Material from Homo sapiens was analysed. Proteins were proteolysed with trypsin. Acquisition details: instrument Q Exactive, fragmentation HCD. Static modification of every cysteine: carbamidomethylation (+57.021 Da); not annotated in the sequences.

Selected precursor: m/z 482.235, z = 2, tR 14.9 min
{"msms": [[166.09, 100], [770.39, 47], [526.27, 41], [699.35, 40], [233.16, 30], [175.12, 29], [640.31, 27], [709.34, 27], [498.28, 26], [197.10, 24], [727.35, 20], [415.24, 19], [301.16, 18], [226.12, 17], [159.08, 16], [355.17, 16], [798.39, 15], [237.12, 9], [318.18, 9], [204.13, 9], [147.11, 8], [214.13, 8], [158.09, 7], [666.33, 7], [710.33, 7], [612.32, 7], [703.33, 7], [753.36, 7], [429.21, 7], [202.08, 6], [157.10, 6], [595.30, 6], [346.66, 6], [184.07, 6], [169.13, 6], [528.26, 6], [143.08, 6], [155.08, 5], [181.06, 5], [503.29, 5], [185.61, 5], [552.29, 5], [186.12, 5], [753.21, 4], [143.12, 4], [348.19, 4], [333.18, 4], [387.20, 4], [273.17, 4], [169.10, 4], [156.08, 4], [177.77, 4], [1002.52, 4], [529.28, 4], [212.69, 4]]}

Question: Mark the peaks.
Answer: 166.09 y1 +F | 237.12 y2 +A | 214.13 b2 +GR | 301.16 b3 +S | 526.27 b5 +PQ | 640.31 b6 +N | 727.35 b7 +S | 798.39 b8 +A | 197.10 b2-NH3 | 709.34 b7-H2O | 710.33 b7-NH3 | 355.17 b7-H2O++ | 273.17 a3 | 498.28 a5 | 612.32 a6 | 699.35 a7 | 770.39 a8 | 159.08 internal-SA | 184.07 internal-NS-H2O | 202.08 internal-NS | 226.12 internal-PQ

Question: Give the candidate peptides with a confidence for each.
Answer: GRSPQNSAF - firm, 99%

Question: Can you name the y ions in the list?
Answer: y1 and y2.

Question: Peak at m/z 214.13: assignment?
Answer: The ion at m/z 214.13 is b2, corresponding to the first 2 residues (GR), charge 1+.

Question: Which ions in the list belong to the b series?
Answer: b2, b3, b5, b6, b7 and b8.

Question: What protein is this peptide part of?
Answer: CCN family member 5 (CCN5, O76076), residues 242 to 250.